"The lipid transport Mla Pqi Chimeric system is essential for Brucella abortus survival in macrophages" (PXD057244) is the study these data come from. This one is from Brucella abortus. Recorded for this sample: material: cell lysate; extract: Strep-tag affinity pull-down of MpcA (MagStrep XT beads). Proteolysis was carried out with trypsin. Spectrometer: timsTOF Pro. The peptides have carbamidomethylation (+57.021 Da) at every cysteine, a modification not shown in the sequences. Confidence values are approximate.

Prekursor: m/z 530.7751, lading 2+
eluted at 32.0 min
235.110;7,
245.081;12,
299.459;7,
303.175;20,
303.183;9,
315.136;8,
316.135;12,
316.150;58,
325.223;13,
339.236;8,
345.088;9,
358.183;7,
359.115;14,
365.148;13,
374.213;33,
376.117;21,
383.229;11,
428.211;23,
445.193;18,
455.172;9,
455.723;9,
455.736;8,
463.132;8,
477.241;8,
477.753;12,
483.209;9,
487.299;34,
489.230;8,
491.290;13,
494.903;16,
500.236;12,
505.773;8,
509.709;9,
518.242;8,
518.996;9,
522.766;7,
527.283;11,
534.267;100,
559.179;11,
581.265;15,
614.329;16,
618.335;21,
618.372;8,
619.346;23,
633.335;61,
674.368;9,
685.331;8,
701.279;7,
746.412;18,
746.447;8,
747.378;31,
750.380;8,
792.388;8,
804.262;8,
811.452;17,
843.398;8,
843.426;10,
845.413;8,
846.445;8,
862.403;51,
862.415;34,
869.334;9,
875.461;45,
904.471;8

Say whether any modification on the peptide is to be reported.
No, nothing to report.

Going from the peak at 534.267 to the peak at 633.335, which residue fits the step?
Delta = 99.068; match: valine (V) (residue mass 99.068).

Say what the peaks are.
- 534.267: y4
- 633.335: y5
- 746.412: y6
- 875.461: y7
- 428.211: b4
- 527.283: b5

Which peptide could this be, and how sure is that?
1) ANELVPFDR: firm
Apparently also in the isolation window: SLDEMLAGAR (2+), giving y3 303.175, b3 316.150, y4 374.213, b4 445.193, y5 487.299, y6 618.335, y7 747.378, y8 862.403